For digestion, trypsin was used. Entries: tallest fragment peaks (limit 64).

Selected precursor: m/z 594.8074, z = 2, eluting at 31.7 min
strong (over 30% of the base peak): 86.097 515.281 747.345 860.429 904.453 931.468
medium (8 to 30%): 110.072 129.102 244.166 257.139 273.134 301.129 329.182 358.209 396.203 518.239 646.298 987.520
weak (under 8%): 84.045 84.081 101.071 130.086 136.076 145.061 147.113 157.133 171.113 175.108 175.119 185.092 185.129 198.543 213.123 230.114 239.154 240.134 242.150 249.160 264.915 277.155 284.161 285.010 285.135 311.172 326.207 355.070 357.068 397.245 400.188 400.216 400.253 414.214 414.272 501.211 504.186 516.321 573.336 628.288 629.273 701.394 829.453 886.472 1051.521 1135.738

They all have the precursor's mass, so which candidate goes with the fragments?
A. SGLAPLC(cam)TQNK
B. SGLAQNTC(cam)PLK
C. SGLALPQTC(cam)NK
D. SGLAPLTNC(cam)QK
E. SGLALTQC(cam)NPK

The peptide is SGLALTQC(cam)NPK (E).

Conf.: 0.99
Fragment assignments:
Q-NH3 immonium 84.045
K-NH3 immonium 84.081
L/I immonium 86.097
Q immonium 101.071
y(1)-H2O 129.102
y(1)-NH3 130.086
b(2) 145.061
y(1) 147.113
LA-CO internal 157.133
GL internal 171.113
LA internal 185.129
TQ internal 230.114
b(3)-H2O 240.134
GLA internal 242.150
y(2) 244.166
b(4)-H2O 311.172
b(4) 329.182
y(3) 358.209
y(4)-NH3 501.211
TQC(cam)N internal 504.186
y(4) 518.239
y(5)-NH3 629.273
y(5) 646.298
y(6) 747.345
y(7) 860.429
y(8) 931.468